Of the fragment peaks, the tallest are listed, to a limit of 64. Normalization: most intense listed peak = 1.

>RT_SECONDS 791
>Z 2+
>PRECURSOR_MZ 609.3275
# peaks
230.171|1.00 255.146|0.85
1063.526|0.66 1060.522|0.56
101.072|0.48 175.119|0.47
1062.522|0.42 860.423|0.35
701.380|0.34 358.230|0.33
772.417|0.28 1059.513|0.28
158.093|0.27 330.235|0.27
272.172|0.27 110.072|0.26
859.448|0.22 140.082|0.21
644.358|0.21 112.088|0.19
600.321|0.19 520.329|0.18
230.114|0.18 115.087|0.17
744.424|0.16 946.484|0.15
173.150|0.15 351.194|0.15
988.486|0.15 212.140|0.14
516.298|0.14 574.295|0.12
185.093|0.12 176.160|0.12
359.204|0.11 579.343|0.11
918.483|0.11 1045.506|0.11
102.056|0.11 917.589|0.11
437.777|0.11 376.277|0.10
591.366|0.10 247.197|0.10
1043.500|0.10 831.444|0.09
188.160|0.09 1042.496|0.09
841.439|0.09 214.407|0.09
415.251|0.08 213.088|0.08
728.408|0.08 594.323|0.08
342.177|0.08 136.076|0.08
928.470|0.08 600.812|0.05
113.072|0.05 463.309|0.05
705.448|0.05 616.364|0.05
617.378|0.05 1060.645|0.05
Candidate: (tmt)-QGTQGASSPR, 99%
Modifications: a TMT 6/10/11-plex tag on the N-terminus; Monoisotopic mass: 1216.6363 Da; Error: +3.4 ppm; Explained intensity: 55%; Cleavages seen: 9 of 9; From protein: Dystrobrevin alpha (Dtna, Q9D2N4); Protein positions: 557-566; Observed mass: 1216.640 Da; Order taken from the database: none
What each peak is:
y1 +R 175.119
y2 +P 272.172
y3 +S 359.204
y6 +GAS 574.295
y9 +GTQ 860.423
b1 +(tmt)-Q 358.230
b2 +G 415.251
b3 +T 516.298
b4 +Q 644.358
b5 +G 701.380
b6 +A 772.417
b7 +S 859.448
b8 +S 946.484
y1-NH3 158.093
y2-NH3 255.146
y3-NH3 342.177
b7-H2O 841.439
b8-H2O 928.470
a1 330.235
a4 616.364
a6 744.424
a8 918.483
p-H2O^2 600.321
p-NH3^2 600.812
immonium Q 101.072
immonium R-NH3 112.088
tag ion 230.171

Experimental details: The specimen is from Mus musculus. Sample details: material: skeletal muscle. For digestion, trypsin was used. Acquisition was done on Q Exactive HF.